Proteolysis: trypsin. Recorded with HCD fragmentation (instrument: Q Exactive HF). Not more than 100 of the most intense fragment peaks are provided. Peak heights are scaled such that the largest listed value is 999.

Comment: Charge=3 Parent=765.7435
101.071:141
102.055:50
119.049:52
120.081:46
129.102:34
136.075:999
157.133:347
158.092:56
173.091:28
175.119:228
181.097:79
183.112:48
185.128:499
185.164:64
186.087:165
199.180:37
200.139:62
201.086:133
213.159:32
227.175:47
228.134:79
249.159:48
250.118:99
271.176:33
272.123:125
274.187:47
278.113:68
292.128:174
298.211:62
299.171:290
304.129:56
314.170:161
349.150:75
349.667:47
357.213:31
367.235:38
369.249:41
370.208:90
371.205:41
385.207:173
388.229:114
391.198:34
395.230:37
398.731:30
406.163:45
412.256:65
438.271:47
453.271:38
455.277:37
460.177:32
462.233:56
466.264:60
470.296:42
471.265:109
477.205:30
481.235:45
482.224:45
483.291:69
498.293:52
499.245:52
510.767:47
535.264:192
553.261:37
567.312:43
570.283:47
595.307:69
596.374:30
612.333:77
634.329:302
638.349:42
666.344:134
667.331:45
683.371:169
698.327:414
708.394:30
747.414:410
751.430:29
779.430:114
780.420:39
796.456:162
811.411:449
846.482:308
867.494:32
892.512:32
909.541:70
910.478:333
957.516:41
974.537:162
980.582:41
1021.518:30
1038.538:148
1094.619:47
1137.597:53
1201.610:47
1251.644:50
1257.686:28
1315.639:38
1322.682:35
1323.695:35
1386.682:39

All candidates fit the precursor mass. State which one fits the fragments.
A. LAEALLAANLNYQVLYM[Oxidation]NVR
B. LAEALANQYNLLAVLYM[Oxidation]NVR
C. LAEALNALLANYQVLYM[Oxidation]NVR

The answer is C. Matched b and y ions stand at 19 for A, 15 for B and 23 for C.

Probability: 99%
Peaks accounted for: y1+ at 175.119, y2+ at 274.187, y3+ at 388.229, y4+ at 535.264, y5+ at 698.327, y5++ at 349.667, y6+ at 811.411, y7+ at 910.478, y8+ at 1038.538, y9+ at 1201.610, y10+ at 1315.639, y11+ at 1386.682, b2+ at 185.128, b3+ at 314.170, b4+ at 385.207, b5+ at 498.293, b6+ at 612.333, b7+ at 683.371, b8+ at 796.456, b9+ at 909.541, b10+ at 980.582, b11+ at 1094.619, b12+ at 1257.686, y1-NH3+ at 158.092, y3-NH3+ at 371.205, y4-CH4SO+ at 471.265, y5-CH4SO+ at 634.329, y6-CH4SO+ at 747.414, y7-CH4SO+ at 846.482, y8-CH4SO+ at 974.537, y8-NH3+ at 1021.518, y9-CH4SO+ at 1137.597, y10-CH4SO+ at 1251.644, y11-CH4SO+ at 1322.682, b6-NH3+ at 595.307, b7-NH3+ at 666.344, b8-NH3+ at 779.430, b9-NH3+ at 892.512, a2+ at 157.133, a4+ at 357.213, a5+ at 470.296, internal AE-CO at 173.091, internal VL-CO at 185.164, internal NA at 186.087, internal LL-CO at 199.180, internal LN-CO at 200.139, internal AE at 201.086, internal VL at 213.159, internal LL at 227.175, internal LN at 228.134, internal NY-CO at 250.118, internal AEA at 272.123, internal NY at 278.113, internal YQ at 292.128, internal ALL at 298.211, internal ALN at 299.171, internal ANY at 349.150, internal ALLA at 369.249, internal ALNA at 370.208, internal YQV at 391.198, internal LNAL at 412.256, internal LANY at 462.233, internal ANYQ at 477.205, Imm-Q at 101.071, Imm-E at 102.055, Imm-Y at 136.075, y11-CH4SO+ M+1 at 1323.695